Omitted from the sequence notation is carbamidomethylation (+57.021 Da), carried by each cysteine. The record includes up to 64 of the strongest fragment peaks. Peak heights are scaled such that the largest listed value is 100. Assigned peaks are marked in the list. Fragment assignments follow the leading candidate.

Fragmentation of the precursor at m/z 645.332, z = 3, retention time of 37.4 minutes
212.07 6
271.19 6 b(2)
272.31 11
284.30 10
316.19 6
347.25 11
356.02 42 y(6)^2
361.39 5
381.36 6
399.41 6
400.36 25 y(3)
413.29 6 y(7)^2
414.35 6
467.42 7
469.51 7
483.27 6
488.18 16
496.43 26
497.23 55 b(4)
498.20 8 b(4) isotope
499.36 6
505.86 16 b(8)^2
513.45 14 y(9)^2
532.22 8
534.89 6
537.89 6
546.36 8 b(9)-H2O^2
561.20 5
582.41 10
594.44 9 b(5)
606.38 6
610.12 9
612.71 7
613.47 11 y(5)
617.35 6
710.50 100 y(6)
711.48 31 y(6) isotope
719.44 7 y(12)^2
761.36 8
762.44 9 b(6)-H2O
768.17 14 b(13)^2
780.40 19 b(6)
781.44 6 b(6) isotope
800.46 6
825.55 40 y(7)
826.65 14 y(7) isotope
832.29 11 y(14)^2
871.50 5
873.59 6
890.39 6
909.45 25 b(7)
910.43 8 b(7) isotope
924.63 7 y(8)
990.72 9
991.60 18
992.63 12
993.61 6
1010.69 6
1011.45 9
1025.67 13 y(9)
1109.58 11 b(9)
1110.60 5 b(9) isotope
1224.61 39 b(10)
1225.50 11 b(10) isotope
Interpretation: RNPEPWETVDPNVPRK [almost certain]
Modified residues: none; Molecular formula: C85H132N26O26; Monoisotopic mass: 1932.9806 Da; Explained intensity: 66%; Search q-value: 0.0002; Observed mass: 1932.974 Da; Stretches of unproven order: R1-N2, P3-E4, N12-V13, P14-K16

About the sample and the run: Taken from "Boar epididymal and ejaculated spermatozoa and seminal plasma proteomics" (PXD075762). Sample species: Sus scrofa domesticus. SDS protein extraction, SDS-PAGE (4-20%) cut into 20 bands, in-gel digestion, C18 zip-tip cleanup; nanoLC (PepMap C18 50 cm, 90 min gradient) on LTQ Orbitrap Velos, positive DDA top-20 CID. Conditions of this sample: strain: Pietrain; material: epididymal spermatozoa; health: mature fertile; fraction: gel band 19; extract: SDS extraction, SDS-PAGE in-gel tryptic digest. The proteins underwent trypsin digestion. Instrument and fragmentation method: LTQ Orbitrap Velos, CID. MS2 resolution: low (0.5 m/z tolerance).